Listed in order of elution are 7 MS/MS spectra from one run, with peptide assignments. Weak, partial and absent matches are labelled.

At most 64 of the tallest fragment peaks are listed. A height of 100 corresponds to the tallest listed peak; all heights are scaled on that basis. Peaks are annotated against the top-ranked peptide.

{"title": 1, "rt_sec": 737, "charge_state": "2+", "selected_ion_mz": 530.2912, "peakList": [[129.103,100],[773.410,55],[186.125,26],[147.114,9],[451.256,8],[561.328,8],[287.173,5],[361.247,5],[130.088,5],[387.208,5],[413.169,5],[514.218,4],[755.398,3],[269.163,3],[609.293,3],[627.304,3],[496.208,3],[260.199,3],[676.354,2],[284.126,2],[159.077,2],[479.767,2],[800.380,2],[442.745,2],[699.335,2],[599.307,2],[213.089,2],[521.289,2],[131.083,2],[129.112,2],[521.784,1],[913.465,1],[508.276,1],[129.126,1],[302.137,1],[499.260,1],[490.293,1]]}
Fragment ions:
129.103	y1-H2O
130.088	y1-NH3
131.083	a2
147.114	y1
159.077	b2
186.125	int(GK)
213.089	int(PD)
260.199	y2
269.163	b3-H2O
284.126	int(PDA)
287.173	b3
302.137	int(AET)
361.247	y3
387.208	y7++
413.169	int(PDAE)
442.745	y8-NH3++
451.256	y8++
479.767	y9++
490.293	y4
514.218	int(PDAET)
521.289	precursor-H2O++
561.328	y5
627.304	int(PDAETL)
676.354	y6
699.335	b7
755.398	y7-H2O
773.410	y7
800.380	b8
913.465	b9
Putative peptide: TGKPDAETLK
Confidence in the match: 99%
Other candidates: none close
Intensity explained: 95%
Stretches of unproven order: none

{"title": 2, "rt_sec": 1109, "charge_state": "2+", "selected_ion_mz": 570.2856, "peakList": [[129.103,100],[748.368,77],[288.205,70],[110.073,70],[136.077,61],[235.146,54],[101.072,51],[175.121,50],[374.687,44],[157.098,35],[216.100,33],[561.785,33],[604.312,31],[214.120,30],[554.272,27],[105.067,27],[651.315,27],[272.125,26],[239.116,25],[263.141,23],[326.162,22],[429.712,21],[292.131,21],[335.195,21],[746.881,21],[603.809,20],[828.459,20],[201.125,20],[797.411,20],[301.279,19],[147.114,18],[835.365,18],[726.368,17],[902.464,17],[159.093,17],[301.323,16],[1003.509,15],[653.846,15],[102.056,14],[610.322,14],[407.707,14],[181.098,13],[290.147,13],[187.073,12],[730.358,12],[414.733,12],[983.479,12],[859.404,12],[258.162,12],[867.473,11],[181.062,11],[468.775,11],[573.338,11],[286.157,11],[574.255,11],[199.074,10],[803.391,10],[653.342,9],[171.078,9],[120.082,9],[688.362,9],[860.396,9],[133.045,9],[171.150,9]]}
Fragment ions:
102.056	imm. E
129.103	a2
136.077	imm. Y
147.114	y1
157.098	b2
272.125	b3
335.195	y3
726.368	y6
797.411	y7
983.479	y9
Putative peptide: GVDAAYEVTSK
Confidence in the match: 75%
Other candidates: none close

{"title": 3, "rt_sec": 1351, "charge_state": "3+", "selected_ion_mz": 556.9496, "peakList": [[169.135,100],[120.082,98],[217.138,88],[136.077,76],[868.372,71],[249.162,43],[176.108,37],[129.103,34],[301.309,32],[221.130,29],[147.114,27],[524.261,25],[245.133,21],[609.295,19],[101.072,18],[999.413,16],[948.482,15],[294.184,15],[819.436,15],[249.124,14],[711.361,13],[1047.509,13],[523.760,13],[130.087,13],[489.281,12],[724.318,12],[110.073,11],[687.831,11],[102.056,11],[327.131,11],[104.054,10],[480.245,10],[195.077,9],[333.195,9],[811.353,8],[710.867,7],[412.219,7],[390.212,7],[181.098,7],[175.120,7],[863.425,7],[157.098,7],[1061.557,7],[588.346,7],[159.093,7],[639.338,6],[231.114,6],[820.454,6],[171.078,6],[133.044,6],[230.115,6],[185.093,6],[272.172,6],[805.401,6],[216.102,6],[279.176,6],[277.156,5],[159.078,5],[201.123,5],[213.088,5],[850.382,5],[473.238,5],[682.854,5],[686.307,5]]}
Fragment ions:
101.072	imm. Q
102.056	imm. E
120.082	imm. F
129.103	y1-H2O
130.087	y1-NH3
147.114	y1
221.130	a2
231.114	b2-H2O
249.124	b2
279.176	y5++
327.131	int(DPN)
710.867	y13++
819.436	y7
850.382	b8
948.482	y8
1061.557	y9
Putative peptide: FTGSSQLEFDPNAKK
Confidence in the match: 90%
Other candidates: none close
Intensity explained: 28%
Stretches of unproven order: F1-T2, G3-Q6, F9-D10, P11-K14

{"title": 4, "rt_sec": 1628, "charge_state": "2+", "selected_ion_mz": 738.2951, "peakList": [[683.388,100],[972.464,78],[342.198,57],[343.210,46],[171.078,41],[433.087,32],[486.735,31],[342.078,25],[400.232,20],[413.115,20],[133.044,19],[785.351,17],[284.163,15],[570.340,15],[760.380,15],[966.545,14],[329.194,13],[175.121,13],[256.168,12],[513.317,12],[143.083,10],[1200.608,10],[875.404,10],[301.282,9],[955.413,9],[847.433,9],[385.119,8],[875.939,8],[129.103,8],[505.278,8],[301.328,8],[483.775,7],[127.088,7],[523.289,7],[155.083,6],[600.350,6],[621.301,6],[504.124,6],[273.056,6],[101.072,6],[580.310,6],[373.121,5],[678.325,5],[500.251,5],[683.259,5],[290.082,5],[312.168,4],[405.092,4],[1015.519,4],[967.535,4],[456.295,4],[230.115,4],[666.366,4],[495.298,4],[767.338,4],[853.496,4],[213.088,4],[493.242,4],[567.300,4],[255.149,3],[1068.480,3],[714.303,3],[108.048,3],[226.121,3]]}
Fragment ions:
133.044	imm. C(cam)
175.121	y1
273.056	b2
343.210	y3
373.121	int(PDC[Carbamidomethyl])
405.092	a3
433.087	b3
456.295	y4
486.735	y9++
504.124	b4
513.317	y5
600.350	y6
760.380	y7
875.404	y8
972.464	y9
Putative peptide: C[Pyro-carbamidomethyl]EC[Carbamidomethyl]APDC[Carbamidomethyl]SGLPAR
Confidence in the match: 75%
Other candidates: none close

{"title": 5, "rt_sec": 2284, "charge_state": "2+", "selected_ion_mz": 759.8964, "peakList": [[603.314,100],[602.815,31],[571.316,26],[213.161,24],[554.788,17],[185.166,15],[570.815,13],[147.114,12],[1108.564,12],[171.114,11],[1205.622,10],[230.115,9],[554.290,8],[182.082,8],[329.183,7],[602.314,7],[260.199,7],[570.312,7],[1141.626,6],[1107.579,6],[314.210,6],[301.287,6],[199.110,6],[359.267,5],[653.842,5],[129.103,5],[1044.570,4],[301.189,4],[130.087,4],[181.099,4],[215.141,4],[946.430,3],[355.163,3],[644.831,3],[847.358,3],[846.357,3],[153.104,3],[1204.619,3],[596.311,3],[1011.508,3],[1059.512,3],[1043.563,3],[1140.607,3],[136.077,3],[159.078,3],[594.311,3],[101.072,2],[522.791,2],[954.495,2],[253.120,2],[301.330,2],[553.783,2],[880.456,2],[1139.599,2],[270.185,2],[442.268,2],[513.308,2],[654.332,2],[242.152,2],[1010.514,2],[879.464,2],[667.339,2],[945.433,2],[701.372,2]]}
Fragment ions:
101.072	imm. Q
136.077	imm. Y
159.078	b2
182.082	y1
230.115	b3
253.120	y2
301.189	a4
329.183	b4
442.268	b5
513.308	b6
954.495	b10
1059.512	y10-H2O
Putative peptide: TGAVIASPEQLQAAY
Confidence in the match: 85%
Other candidates: none close
Intensity explained: 10%
Stretches of unproven order: T1-G2, S7-Q10, L11-A13

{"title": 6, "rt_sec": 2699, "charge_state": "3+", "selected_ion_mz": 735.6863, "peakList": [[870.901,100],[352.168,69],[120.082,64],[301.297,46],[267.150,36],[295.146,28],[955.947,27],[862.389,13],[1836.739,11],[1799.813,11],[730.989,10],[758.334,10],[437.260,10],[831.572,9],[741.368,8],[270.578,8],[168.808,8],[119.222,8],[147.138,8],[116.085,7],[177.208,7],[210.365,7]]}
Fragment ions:
120.082	imm. F
267.150	a2
295.146	b2
352.168	b3
862.389	y15-NH3++
870.901	y15++
955.947	y17++
Putative peptide: FFGLPQTGDLDQNTIETMR with a sodium ion in place of a proton (+21.982 Da); the site is not settled
Confidence in the match: 40%
Other candidates: none close

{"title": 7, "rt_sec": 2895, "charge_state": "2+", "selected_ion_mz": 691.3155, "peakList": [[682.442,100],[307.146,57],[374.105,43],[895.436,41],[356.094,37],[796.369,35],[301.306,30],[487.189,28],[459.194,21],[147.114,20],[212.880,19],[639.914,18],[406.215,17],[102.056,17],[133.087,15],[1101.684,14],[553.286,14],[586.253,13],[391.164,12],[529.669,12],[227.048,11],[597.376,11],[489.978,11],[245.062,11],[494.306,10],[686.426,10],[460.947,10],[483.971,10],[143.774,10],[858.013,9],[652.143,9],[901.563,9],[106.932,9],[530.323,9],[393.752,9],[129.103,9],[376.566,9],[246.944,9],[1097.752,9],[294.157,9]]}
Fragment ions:
102.056	imm. E
129.103	y1-H2O
147.114	y1
227.048	b2-H2O
245.062	b2
307.146	y2
356.094	b3-H2O
374.105	b3
391.164	int(DQF)
406.215	y3
459.194	a4
487.189	b4
553.286	y4
586.253	b5
796.369	y6
895.436	y7
Putative peptide: C[Pyro-carbamidomethyl]TEIVDQFVC[Carbamidomethyl]K
Confidence in the match: 75%
Other candidates: none close

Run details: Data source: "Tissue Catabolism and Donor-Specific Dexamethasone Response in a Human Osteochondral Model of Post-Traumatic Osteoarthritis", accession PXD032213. The sample originates from Homo sapiens. Pooled culture medium (50 µL) and cartilage tissue digested with trypsin; nanoLC (EASY-nLC 1000, PepMap C18 25 cm) coupled to Q Exactive HF-X, DDA, label-free top-3 peptide quantification in Proteome Discoverer. Recorded for this sample: material: explant culture medium; clinical group: normal (Collins grade 0-1); treatment: mechanical injury + TNF-alpha/IL-6/sIL-6R; dose: 60% strain impact; 25 ng/mL TNF-alpha + 50 ng/mL IL-6 + 250 ng/mL sIL-6R; time: pooled medium days 3-21; medium: low-glucose phenol red-free DMEM. Proteolytic enzyme: trypsin. How were the spectra acquired? On Q Exactive HF-X, using HCD.